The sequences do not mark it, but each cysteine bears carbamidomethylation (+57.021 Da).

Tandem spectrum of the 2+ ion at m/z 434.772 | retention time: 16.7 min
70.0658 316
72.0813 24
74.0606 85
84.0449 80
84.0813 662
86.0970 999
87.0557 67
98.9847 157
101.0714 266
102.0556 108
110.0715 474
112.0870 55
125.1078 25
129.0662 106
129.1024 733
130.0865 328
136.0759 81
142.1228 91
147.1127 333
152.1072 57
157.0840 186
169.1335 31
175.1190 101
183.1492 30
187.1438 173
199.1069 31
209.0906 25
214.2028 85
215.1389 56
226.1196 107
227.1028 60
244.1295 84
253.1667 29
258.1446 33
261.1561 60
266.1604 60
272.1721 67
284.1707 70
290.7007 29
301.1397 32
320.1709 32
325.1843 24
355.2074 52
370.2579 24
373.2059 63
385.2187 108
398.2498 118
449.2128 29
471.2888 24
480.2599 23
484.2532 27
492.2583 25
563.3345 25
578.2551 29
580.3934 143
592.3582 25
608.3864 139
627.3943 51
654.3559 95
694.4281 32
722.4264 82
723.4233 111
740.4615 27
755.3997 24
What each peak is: 70.0658 = P immonium | 84.0813 = K-17 immonium | 86.0970 = L/I immonium | 87.0557 = N immonium | 101.0714 = a2 | 112.0870 = R-17 immonium | 129.0662 = b2 | 129.1024 = y1-18 | 130.0865 = y1-17 | 147.1127 = y1 | 244.1295 = y2-17 | 261.1561 = y2 | 325.1843 = internal-PLN | 370.2579 = a4 | 398.2498 = b4 | 471.2888 = y4 | 580.3934 = a6 | 608.3864 = b6 | 627.3943 = y5 | 722.4264 = b7
Likeliest peptide: GAIRPLNK - high
Modifications: none | Formula: C38H69N13O10 | Calculated monoisotopic mass: 867.5290 Da | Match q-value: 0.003 | Organism: Dreissena polymorpha | Precursor neutral mass: 867.529 Da

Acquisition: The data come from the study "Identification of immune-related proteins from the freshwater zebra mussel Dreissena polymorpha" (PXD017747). The specimen is from Dreissena polymorpha. Digestion was done with trypsin. Tandem mass spectra were obtained on Q Exactive HF.